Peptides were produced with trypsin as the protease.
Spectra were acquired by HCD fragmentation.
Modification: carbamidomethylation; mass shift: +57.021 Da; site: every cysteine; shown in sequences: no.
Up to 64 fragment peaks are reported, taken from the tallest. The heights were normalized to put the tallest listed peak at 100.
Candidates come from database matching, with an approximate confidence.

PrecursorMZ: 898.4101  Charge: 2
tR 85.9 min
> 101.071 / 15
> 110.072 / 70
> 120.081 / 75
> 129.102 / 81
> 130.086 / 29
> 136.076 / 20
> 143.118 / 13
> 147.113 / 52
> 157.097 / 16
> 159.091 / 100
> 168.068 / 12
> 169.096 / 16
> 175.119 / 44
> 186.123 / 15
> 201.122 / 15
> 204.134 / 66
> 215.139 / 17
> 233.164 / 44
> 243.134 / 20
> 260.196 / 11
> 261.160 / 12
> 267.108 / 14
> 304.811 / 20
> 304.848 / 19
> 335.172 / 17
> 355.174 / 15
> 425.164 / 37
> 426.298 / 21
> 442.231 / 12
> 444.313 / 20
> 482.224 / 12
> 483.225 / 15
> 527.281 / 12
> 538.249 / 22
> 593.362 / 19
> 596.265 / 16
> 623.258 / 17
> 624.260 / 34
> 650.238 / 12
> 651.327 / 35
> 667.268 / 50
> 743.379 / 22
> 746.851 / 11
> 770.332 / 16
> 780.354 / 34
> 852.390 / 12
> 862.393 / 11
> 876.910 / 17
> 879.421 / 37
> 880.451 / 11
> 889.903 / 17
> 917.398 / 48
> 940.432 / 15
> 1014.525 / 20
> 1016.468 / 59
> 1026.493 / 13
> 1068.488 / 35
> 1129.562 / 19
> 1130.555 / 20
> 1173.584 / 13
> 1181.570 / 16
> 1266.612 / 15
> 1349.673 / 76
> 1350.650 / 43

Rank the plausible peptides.
[+43.0058]-LEDEHLVFFCQMGK 0.99

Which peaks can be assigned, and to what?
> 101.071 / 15 [immonium Q]
> 110.072 / 70 [immonium H]
> 120.081 / 75 [immonium F]
> 129.102 / 81 [a(1)]
> 130.086 / 29 [y(1)-NH3]
> 136.076 / 20 [?]
> 143.118 / 13 [?]
> 147.113 / 52 [y(1)]
> 157.097 / 16 [b(1)]
> 159.091 / 100 [?]
> 168.068 / 12 [?]
> 169.096 / 16 [?]
> 175.119 / 44 [?]
> 186.123 / 15 [y(2)-H2O]
> 201.122 / 15 [?]
> 204.134 / 66 [y(2)]
> 215.139 / 17 [?]
> 233.164 / 44 [?]
> 243.134 / 20 [?]
> 260.196 / 11 [?]
> 261.160 / 12 [?]
> 267.108 / 14 [int EH]
> 304.811 / 20 [?]
> 304.848 / 19 [?]
> 335.172 / 17 [y(3)]
> 355.174 / 15 [?]
> 425.164 / 37 [?]
> 426.298 / 21 [?]
> 442.231 / 12 [?]
> 444.313 / 20 [?]
> 482.224 / 12 [?]
> 483.225 / 15 [?]
> 527.281 / 12 [?]
> 538.249 / 22 [?]
> 593.362 / 19 [?]
> 596.265 / 16 [?]
> 623.258 / 17 [y(5)]
> 624.260 / 34 [?]
> 650.238 / 12 [?]
> 651.327 / 35 [?]
> 667.268 / 50 [b(5)]
> 743.379 / 22 [?]
> 746.851 / 11 [?]
> 770.332 / 16 [y(6)]
> 780.354 / 34 [b(6)]
> 852.390 / 12 [?]
> 862.393 / 11 [?]
> 876.910 / 17 [?]
> 879.421 / 37 [b(7)]
> 880.451 / 11 [?]
> 889.903 / 17 [prec-NH3^2]
> 917.398 / 48 [y(7)]
> 940.432 / 15 [?]
> 1014.525 / 20 [?]
> 1016.468 / 59 [y(8)]
> 1026.493 / 13 [b(8)]
> 1068.488 / 35 [?]
> 1129.562 / 19 [y(9)]
> 1130.555 / 20 [?]
> 1173.584 / 13 [?]
> 1181.570 / 16 [?]
> 1266.612 / 15 [y(10)]
> 1349.673 / 76 [?]
> 1350.650 / 43 [?]